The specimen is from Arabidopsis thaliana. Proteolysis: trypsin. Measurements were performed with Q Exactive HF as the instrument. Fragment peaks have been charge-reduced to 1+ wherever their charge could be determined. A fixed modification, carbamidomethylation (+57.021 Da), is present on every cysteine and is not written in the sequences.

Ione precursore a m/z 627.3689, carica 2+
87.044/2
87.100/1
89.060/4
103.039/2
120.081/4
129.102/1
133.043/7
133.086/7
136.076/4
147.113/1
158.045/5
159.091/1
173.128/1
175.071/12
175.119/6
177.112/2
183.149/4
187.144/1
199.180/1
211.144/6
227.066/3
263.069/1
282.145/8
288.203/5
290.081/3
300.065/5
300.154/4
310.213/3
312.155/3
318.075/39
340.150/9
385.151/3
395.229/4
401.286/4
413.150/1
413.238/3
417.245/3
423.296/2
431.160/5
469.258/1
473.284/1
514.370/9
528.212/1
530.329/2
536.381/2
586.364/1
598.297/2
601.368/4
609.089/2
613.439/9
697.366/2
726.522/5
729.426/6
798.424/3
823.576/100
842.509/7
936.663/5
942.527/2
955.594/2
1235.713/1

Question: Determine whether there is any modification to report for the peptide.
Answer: Yes, report formylation on the N-terminus.

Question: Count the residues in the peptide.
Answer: The peptide is 10 residues long.

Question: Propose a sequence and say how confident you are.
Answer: [Formyl]-ECLPLVLIIR, strong, 90%

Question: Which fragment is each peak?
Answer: y(1) 175.119; y(2) 288.203; y(3) 401.286; y(4) 514.370; y(5) 613.439; y(6) 726.522; y(7) 823.576; y(8) 936.663; b(1) 158.045; b(2) 318.075; b(3) 431.160; b(4) 528.212; b(2)-H2O 300.065; b(3)-H2O 413.150; a(2) 290.081; int. LP-CO 183.149; int. LP 211.144; int. PLV 310.213; int. LPLV 423.296; int. PLVLI 536.381; imm. C(cam) 133.043

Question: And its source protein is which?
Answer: Small ribosomal subunit protein eS4z (RPS4A, Q93VH9), residues 40 to 49 (shared; other genes: 9).